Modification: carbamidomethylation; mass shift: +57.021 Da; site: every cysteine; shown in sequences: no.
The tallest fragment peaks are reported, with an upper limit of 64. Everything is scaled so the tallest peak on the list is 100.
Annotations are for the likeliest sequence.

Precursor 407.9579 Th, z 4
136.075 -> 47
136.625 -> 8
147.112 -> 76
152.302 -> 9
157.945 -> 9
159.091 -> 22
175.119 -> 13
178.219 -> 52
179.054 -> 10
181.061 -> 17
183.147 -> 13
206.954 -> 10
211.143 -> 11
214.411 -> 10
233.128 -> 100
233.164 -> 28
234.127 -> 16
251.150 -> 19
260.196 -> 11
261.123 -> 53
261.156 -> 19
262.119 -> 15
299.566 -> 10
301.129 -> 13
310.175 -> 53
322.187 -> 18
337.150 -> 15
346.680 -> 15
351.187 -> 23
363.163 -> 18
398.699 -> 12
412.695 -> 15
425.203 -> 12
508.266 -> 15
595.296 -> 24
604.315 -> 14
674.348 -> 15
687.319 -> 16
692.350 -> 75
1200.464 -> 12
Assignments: {"136.075": "immonium Y", "159.091": "immonium W", "175.119": "y1", "322.187": "y2", "346.680": "y5++", "412.695": "b7++", "508.266": "y3", "595.296": "y4", "687.319": "b6", "692.350": "y5"}
Rank 1: VYHVGMHIPSWFR
Chance of being right: 99%
Formula: C78H109N21O16S
Calculated mass: 1627.8082 Da
Error: -3.5 ppm
Bond coverage: 7 of 12
Residues whose order the peaks leave open: V1-M6

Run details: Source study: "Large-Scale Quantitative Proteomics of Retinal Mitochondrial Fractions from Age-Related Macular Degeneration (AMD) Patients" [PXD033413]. The sample comes from Homo sapiens. Experimental condition: material: retinal pigment epithelium, organelle-enriched fraction; clinical group: early AMD (Minnesota Grading System stage 2). Peptides were produced with trypsin as the protease. These spectra were measured on Orbitrap Fusion Lumos.